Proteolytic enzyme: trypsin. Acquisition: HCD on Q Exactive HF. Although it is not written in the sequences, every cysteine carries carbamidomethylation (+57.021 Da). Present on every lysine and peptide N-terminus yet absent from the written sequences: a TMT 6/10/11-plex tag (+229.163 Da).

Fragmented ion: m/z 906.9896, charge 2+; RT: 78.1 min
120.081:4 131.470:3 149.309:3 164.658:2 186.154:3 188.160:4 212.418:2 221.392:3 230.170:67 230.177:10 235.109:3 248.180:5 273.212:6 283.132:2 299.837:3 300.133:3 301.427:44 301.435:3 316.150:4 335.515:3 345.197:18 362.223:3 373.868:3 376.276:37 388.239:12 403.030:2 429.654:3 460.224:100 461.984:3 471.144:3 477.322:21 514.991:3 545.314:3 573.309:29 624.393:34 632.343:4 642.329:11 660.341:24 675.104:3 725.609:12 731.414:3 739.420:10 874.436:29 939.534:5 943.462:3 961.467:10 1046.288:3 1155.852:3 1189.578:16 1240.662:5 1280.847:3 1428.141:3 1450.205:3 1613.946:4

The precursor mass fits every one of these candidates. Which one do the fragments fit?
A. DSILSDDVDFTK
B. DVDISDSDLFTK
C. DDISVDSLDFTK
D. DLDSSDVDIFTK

Answer: C
Counting the matched b and y ions gives 7 for A, 8 for B, 13 for C and 9 for D.

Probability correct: 0.99
Fragment assignments: 120.081 is F immonium | 230.170 is whole tag | 316.150 is DIS internal | 345.197 is b1+ | 376.276 is y1+ | 460.224 is b2+ | 477.322 is y2+ | 545.314 is a3+ | 573.309 is b3+ | 624.393 is y3+ | 632.343 is a4+ | 642.329 is b4-H2O+ | 660.341 is b4+ | 739.420 is y4+ | 874.436 is b6+ | 939.534 is y6+ | 943.462 is b7-H2O+ | 961.467 is b7+ | 1189.578 is b9+ | 1240.662 is y9+